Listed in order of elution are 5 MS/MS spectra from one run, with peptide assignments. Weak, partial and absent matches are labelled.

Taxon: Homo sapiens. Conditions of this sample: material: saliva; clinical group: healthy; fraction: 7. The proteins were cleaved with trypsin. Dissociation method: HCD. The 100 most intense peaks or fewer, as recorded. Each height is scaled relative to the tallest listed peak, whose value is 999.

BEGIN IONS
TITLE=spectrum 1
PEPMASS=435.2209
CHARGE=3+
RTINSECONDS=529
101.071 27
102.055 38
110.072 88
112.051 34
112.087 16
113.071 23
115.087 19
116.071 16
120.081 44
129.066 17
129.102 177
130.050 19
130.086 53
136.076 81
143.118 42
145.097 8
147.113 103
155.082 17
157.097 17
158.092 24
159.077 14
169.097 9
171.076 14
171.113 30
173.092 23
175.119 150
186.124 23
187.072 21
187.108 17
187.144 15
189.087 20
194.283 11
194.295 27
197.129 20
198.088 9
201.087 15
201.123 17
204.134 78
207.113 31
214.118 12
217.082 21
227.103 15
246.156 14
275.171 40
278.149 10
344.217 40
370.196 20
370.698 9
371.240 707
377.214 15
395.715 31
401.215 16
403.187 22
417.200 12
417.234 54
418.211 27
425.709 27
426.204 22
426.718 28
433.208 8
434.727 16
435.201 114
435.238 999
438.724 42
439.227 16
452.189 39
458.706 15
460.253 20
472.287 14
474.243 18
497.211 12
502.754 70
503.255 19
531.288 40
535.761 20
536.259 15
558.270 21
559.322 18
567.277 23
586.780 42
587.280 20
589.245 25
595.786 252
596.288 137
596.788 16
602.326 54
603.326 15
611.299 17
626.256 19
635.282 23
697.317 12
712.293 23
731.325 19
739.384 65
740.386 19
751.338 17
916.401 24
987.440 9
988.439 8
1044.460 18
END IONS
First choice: LGQ(+0.98)GAHHAAGQAGK, probability 99%
Assigned peaks:
y1: 147.113
y2: 204.134
y3: 275.171
y5: 460.253
y6: 531.288
y7: 602.326
y8: 739.384
y8^2: 370.196
y9^2: 438.724
y10^2: 474.243
y11^2: 502.754
y12^2: 567.277
y13^2: 595.786
b2: 171.113
y1-H2O: 129.102
y1-NH3: 130.086
y2-H2O: 186.124
y2-NH3: 187.108
a2: 143.118
internal-AHHA: 417.200
imm Q: 101.071
imm H: 110.072
y8^2 iso1: 370.698
y9^2 iso1: 439.227
y11^2 iso1: 503.255
y13^2 iso1: 596.288
y13^2 iso2: 596.788
y7 iso1: 603.326
y8 iso1: 740.386

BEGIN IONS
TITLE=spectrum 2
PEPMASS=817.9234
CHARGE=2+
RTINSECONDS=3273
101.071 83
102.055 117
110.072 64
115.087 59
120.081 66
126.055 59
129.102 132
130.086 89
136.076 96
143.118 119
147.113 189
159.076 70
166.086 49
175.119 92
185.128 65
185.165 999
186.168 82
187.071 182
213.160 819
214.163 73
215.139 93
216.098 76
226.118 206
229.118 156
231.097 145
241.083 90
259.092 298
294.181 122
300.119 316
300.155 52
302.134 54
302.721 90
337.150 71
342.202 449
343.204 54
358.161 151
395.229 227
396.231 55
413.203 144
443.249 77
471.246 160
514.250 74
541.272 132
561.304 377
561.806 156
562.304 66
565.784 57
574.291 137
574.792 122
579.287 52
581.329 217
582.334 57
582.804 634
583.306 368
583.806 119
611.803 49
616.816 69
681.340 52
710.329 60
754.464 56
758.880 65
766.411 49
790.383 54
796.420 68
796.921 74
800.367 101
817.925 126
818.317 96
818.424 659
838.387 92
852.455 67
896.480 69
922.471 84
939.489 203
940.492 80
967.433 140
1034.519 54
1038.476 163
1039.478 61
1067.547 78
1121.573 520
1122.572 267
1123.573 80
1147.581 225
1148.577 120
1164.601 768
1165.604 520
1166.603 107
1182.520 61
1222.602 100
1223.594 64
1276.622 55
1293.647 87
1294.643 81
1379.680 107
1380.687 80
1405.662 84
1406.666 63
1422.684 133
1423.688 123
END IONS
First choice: IVEEPQSN(+0.98)RSVTFK, probability 80%; or IVEEPQSNR(+0.98)SVTFK, probability 15%
The site of the modification is ambiguous.
Assigned peaks (top candidate):
y1: 147.113
y2: 294.181
y3: 395.229
y5: 581.329
y7: 852.455
y8: 939.489
y9: 1067.547
y10: 1164.601
y10^2: 582.804
y11: 1293.647
y12: 1422.684
b2: 213.160
b3: 342.202
b4: 471.246
y1-H2O: 129.102
y1-NH3: 130.086
y8-NH3: 922.471
y10-NH3: 1147.581
y10-NH3^2: 574.291
y11-NH3: 1276.622
y12-NH3: 1405.662
b11-H2O: 1222.602
b11-H2O^2: 611.803
a2: 185.165
a4: 443.249
precursor^2: 817.925
internal-QS: 216.098
internal-PQ: 226.118
internal-VE: 229.118
internal-EE-CO: 231.097
internal-EE-H2O: 241.083
internal-EE: 259.092
internal-VEE: 358.161
imm Q: 101.071
imm E: 102.055
imm F: 120.081
a2 iso1: 186.168
b2 iso1: 214.163
b3 iso1: 343.204
y3 iso1: 396.231
y10-NH3^2 iso1: 574.792
y5 iso1: 582.334
y10^2 iso1: 583.306
y10^2 iso2: 583.806
y8 iso1: 940.492
y10-NH3 iso1: 1148.577
y10 iso1: 1165.604
y10 iso2: 1166.603
y11 iso1: 1294.643
y12-NH3 iso1: 1406.666
y12 iso1: 1423.688

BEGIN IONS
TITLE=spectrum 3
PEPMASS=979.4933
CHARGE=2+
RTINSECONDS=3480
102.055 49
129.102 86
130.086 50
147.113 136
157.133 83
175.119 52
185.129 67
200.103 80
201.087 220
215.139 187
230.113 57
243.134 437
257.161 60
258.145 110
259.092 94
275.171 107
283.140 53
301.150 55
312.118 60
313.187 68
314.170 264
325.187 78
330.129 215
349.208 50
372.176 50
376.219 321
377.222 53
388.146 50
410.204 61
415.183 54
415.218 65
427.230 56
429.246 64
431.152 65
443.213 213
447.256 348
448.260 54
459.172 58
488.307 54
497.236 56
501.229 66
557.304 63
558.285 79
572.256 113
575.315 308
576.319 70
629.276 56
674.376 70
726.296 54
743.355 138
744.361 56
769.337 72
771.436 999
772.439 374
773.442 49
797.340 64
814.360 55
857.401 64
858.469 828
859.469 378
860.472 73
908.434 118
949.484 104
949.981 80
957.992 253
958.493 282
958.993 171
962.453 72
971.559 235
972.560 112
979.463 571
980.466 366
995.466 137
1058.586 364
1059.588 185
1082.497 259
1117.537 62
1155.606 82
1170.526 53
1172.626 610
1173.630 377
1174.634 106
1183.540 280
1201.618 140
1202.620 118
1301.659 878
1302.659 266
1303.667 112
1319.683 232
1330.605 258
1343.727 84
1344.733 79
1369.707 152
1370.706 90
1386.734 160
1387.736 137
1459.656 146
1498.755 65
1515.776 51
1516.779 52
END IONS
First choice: LEAEEGR(+0.98)NSLSPVQATQK, probability 99%
Assigned peaks:
y1: 147.113
y2: 275.171
y3: 376.219
y4: 447.256
y5: 575.315
y7: 771.436
y8: 858.469
y9: 971.559
y10: 1058.586
y11: 1172.626
y13: 1386.734
y14: 1515.776
b2: 243.134
b3: 314.170
b4: 443.213
b5: 572.256
b6: 629.276
y1-H2O: 129.102
y1-NH3: 130.086
y2-H2O: 257.161
y2-NH3: 258.145
y4-H2O: 429.246
y5-H2O: 557.304
y5-NH3: 558.285
y11-NH3: 1155.606
y13-NH3: 1369.707
y14-NH3: 1498.755
b7-NH3: 769.337
b11-NH3: 1170.526
a2: 215.139
a4: 415.218
internal-QA: 200.103
internal-EA: 201.087
internal-TQ: 230.113
internal-EE: 259.092
internal-QAT-H2O: 283.140
internal-QAT: 301.150
internal-EAE-H2O: 312.118
internal-PVQ: 325.187
internal-EAE: 330.129
internal-EAEE: 459.172
imm E: 102.055
y3 iso1: 377.222
y4 iso1: 448.260
y5 iso1: 576.319
y7 iso1: 772.439
y7 iso2: 773.442
y8 iso1: 859.469
y8 iso2: 860.472
y9 iso1: 972.560
y10 iso1: 1059.588
y11 iso1: 1173.630
y11 iso2: 1174.634
y13-NH3 iso1: 1370.706
y13 iso1: 1387.736
y14 iso1: 1516.779

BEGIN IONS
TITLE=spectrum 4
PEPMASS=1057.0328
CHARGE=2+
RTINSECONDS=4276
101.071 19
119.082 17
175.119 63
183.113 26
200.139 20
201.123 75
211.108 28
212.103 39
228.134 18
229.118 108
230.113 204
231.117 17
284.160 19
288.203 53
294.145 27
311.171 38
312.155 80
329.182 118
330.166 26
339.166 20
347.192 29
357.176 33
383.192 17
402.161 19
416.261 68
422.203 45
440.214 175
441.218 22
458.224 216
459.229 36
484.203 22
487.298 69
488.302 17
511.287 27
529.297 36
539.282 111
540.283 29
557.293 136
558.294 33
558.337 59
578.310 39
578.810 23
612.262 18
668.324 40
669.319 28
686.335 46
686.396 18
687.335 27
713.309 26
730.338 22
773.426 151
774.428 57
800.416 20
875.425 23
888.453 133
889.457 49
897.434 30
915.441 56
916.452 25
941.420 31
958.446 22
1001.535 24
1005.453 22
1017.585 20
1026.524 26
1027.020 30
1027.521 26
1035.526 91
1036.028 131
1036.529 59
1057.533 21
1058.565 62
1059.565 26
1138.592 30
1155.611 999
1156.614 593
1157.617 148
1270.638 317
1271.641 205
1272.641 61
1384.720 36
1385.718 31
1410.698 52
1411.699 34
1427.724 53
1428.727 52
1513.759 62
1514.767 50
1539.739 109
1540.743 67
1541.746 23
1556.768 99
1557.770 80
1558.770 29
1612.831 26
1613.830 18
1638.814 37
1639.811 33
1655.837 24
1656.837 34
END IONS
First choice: EVTQVER(+0.98)DPGLDSQAAQLR, probability 99%
Assigned peaks:
y1: 175.119
y2: 288.203
y3: 416.261
y4: 487.298
y5: 558.337
y6: 686.396
y7: 773.426
y8: 888.453
y9: 1001.535
y11: 1155.611
y11^2: 578.310
y12: 1270.638
y13: 1427.724
y14: 1556.768
y15: 1655.837
b2: 229.118
b3: 330.166
b4: 458.224
b5: 557.293
b6: 686.335
b8: 958.446
y11-NH3: 1138.592
y13-NH3: 1410.698
y14-NH3: 1539.739
y15-NH3: 1638.814
b2-H2O: 211.108
b3-H2O: 312.155
b4-H2O: 440.214
b5-H2O: 539.282
b6-H2O: 668.324
b8-NH3: 941.420
a2: 201.123
a5: 529.297
internal-QV-CO: 200.139
internal-TQ-H2O: 212.103
internal-QV: 228.134
internal-TQ: 230.113
internal-VTQ-H2O: 311.171
internal-VTQ: 329.182
internal-QVE-H2O: 339.166
internal-QVE: 357.176
internal-DPGL: 383.192
internal-ER(+0.98)D: 402.161
imm Q: 101.071
internal-TQ iso1: 231.117
b4-H2O iso1: 441.218
b4 iso1: 459.229
y4 iso1: 488.302
b5-H2O iso1: 540.283
b5 iso1: 558.294
y11^2 iso1: 578.810
b6 iso1: 687.335
y7 iso1: 774.428
y8 iso1: 889.457
y11 iso1: 1156.614
y11 iso2: 1157.617
y12 iso1: 1271.641
y12 iso2: 1272.641
y13-NH3 iso1: 1411.699
y13 iso1: 1428.727
y14-NH3 iso1: 1540.743
y14-NH3 iso2: 1541.746
y14 iso1: 1557.770
y14 iso2: 1558.770
y15-NH3 iso1: 1639.811
y15 iso1: 1656.837

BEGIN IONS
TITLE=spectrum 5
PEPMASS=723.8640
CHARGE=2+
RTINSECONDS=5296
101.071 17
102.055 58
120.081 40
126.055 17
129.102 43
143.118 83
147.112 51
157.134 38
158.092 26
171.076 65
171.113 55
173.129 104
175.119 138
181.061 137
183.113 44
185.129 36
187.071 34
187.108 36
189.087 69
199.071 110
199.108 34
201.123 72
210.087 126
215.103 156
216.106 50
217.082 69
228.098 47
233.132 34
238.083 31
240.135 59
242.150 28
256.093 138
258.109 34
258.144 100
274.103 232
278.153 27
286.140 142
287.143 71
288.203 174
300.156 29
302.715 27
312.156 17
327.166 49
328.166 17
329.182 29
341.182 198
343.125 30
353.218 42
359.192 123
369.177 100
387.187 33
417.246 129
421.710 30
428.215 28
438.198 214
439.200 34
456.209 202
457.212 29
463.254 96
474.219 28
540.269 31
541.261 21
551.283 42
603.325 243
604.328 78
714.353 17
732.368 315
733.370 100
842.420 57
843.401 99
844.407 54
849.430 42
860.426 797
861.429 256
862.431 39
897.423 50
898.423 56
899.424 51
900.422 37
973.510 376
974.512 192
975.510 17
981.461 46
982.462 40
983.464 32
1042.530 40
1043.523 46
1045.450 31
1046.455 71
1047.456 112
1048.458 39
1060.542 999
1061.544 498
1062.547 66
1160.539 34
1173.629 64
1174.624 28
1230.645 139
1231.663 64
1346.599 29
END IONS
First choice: ESGLSIQEWELR, probability 99%
Assigned peaks:
y1: 175.119
y2: 288.203
y3: 417.246
y4: 603.325
y5: 732.368
y6: 860.426
y7: 973.510
y8: 1060.542
y9: 1173.629
y10: 1230.645
b2: 217.082
b3: 274.103
b4: 387.187
b5: 474.219
y1-NH3: 158.092
y5-H2O: 714.353
y6-H2O: 842.420
y6-NH3: 843.401
y6-H2O^2: 421.710
y8-H2O: 1042.530
y8-NH3: 1043.523
b2-H2O: 199.071
b3-H2O: 256.093
b4-H2O: 369.177
b5-H2O: 456.209
a1: 102.055
a2: 189.087
a4: 359.192
internal-GL-CO: 143.118
internal-GL: 171.113
internal-LS-CO: 173.129
internal-LS-H2O: 183.113
internal-LS: 201.123
internal-SGL-H2O: 240.135
internal-IQ: 242.150
internal-QE: 258.109
internal-SGL: 258.144
internal-SIQ: 329.182
imm Q: 101.071
b5-H2O iso1: 457.212
y4 iso1: 604.328
y5 iso1: 733.370
y6-NH3 iso1: 844.407
y6 iso1: 861.429
y6 iso2: 862.431
y7 iso1: 974.512
y7 iso2: 975.510
y8 iso1: 1061.544
y8 iso2: 1062.547
y9 iso1: 1174.624